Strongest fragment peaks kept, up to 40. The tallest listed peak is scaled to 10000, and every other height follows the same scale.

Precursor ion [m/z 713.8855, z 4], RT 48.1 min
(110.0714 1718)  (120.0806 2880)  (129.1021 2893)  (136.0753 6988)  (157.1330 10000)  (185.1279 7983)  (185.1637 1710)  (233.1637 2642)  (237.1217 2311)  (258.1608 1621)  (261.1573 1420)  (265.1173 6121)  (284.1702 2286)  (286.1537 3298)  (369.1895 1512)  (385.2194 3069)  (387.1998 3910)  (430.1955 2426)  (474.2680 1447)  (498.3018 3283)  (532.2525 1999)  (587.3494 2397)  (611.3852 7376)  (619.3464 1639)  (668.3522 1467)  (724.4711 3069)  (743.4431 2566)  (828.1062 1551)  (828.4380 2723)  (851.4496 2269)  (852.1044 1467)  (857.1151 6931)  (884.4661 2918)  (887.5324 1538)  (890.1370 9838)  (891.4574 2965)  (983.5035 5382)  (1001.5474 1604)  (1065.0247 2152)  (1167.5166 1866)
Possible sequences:
#1 ALVSGYFLKVARDTDGTGNYLLLTHK (0.90)
Modifications: none | Species: Homo sapiens
Marked peaks: 157.1330 a2, 890.1370 y24^3, 185.1279 b2, 611.3852 y5, 136.0753 imm. Y, 857.1151 b24^3, 983.5035 b19^2, 498.3018 y4, 385.2194 y3, 724.4711 y6, 129.1021 y1-H2O, 120.0806 imm. F, 828.4380 y22^3 13C, 233.1637 int. FL-CO, 284.1702 y2, 1065.0247 b20^2, 110.0714 imm. H, 828.1062 y22^3, 887.5324 y7, 474.2680 b13^3, 261.1573 int. FL

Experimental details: Biological source: Homo sapiens. The protease here was trypsin. Method used for fragmentation: HCD.